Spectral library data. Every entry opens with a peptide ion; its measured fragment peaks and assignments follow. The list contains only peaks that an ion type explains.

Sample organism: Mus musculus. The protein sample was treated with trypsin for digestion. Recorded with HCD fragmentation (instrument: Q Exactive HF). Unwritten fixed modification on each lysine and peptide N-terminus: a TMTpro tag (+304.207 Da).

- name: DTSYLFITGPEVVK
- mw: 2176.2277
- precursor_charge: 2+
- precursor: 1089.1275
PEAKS
120.081 : 6 [immonium F] / 155.082 : 4 [internal GP] / 227.103 : 8 [internal PE] / 233.165 : 3 [internal LF-CO] / 256.130 : 2 [internal TGP] / 261.160 : 2 [internal LF] / 284.125 : 7 [internal GPE] / 305.215 : 14 [cleaved tag]
326.172 : 9 [internal PEV] / 383.193 : 4 [internal GPEV] / 385.173 : 7 [internal TGPE] / 420.242 : 45 [b1] / 451.321 : 92 [y1] / 493.295 : 4 [a2] / 521.291 : 17 [b2] / 550.390 : 44 [y2]
580.328 : 8 [a3] / 590.313 : 10 [b3-H2O] / 608.323 : 41 [b3] / 649.459 : 23 [y3] / 743.392 : 31 [a4] / 753.377 : 19 [b4-H2O] / 760.492 : 3 [y4-H2O] / 771.387 : 79 [b4]
778.502 : 3 [y4] / 856.477 : 20 [a5] / 866.462 : 4 [b5-H2O] / 875.555 : 28 [y5] / 884.472 : 100 [b5] / 932.577 : 36 [y6] / 1003.546 : 18 [a6] / 1013.529 : 4 [b6-H2O]
1015.615 : 4 [y7-H2O] / 1031.540 : 83 [b6] / 1033.625 : 32 [y7] / 1116.630 : 6 [a7] / 1144.625 : 27 [b7] / 1146.708 : 10 [y8] / 1227.661 : 7 [b8-H2O] / 1245.673 : 9 [b8]
1284.683 : 4 [b9-H2O] / 1293.778 : 8 [y9] / 1302.693 : 4 [b9] / 1528.788 : 2 [b11]
Confidence in the match: 99%